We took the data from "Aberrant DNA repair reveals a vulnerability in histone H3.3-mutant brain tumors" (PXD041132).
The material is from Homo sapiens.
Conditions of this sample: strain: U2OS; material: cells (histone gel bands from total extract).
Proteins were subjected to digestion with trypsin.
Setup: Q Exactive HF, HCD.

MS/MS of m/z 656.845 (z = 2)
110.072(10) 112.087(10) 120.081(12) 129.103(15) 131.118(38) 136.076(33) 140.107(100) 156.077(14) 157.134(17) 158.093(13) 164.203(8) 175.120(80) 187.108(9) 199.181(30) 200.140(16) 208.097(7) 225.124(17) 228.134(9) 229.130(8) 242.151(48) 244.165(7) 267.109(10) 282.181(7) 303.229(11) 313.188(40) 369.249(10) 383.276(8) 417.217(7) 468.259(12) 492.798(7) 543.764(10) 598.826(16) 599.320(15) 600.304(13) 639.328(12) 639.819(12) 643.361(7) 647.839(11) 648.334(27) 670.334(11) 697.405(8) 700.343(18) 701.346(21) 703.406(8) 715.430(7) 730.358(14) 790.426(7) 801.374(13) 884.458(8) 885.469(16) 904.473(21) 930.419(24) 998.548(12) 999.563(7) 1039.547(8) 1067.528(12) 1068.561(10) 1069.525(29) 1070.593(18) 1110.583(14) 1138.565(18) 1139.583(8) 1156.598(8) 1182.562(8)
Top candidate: LIREMFNYAR
Probability: 99%
Other contenders: n/a
Mods: none | Monoisotopic mass: 1311.6758 Da | Explained intensity: 37% | Backbone bonds with an ion: 9 of 9 | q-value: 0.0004 | Species: Homo sapiens | Precursor neutral mass: 1311.675 Da | Residues the ladder does not order: none
Annotated peaks:
175.120 → y1
670.334 → y5
801.374 → y6
930.419 → y7
543.764 → y8^2+
600.304 → y9^2+
383.276 → b3
643.361 → b5
790.426 → b6
904.473 → b7
1067.528 → b8
1138.565 → b9
158.093 → y1-NH3
229.130 → y2-NH3
1182.562 → y9-NH3
199.181 → a2
1039.547 → a8
1110.583 → a9
647.839 → prec-H2O^2+
648.334 → prec-NH3^2+
112.087 → imm(R-NH3)
120.081 → imm(F)
136.076 → imm(Y)